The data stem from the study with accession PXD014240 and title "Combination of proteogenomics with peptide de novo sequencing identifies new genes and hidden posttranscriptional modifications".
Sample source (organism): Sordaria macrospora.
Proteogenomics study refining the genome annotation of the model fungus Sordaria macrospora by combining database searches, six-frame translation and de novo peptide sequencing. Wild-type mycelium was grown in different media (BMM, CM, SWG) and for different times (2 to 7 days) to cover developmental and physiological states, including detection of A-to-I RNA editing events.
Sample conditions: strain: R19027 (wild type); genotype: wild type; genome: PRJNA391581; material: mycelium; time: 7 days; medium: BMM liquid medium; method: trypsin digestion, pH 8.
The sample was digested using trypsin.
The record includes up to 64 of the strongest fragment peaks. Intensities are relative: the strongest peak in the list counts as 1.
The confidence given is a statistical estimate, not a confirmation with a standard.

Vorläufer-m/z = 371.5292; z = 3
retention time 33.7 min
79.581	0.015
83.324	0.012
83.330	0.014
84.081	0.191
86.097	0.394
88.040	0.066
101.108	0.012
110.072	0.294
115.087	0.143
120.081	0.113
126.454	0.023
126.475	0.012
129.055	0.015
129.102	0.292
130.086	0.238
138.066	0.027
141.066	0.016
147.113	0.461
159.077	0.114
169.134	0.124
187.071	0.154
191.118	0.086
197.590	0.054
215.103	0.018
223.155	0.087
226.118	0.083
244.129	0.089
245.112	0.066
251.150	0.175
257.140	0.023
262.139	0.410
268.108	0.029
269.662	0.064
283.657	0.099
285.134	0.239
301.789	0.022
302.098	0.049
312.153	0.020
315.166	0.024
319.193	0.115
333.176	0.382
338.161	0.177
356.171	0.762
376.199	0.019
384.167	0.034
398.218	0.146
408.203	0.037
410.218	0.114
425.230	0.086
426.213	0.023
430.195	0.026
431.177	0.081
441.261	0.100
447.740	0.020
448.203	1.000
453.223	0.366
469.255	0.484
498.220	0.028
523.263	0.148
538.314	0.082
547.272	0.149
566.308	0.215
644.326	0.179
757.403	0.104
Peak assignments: y4+ (448.203); b3+ (356.171); b4+ (469.255); y1+ (147.113); y2+ (262.139); immonium L/I (86.097); y3+ (333.176); immonium H (110.072); y1-H2O+ (129.102); int. FH (285.134); y1-NH3+ (130.086); b5+ (566.308); immonium K-NH3 (84.081); y6+ (644.326); b3-H2O+ (338.161); int. HL (251.150); int. DA (187.071); y5+ (547.272); int. FHL (398.218); int. DA-CO (159.077); immonium F (120.081); y7+ (757.403); a4+ (441.261); b5++ (283.657); y2-H2O+ (244.129); int. HL-CO (223.155); a2+ (191.118); a5+ (538.314); y4-NH3+ (431.177); y2-NH3+ (245.112); immonium D (88.040); int. DAD (302.098); int. PVDAD (498.220); y4-H2O+ (430.195); y3-H2O+ (315.166); int. FH-CO (257.140); int. PVD (312.153); y8++ (447.740); int. VD (215.103); immonium K (101.108)
Proposed peptides:
* AFHLPVDADK | secure
Modifications: none
Molecular formula: C51H77N13O15
Precursor error: -0.4 ppm
Explained intensity: 83%
Source protein: Bifunctional cytochrome P450/NADPH--P450 reductase (SMACR_07143, A0A8S8ZDS1)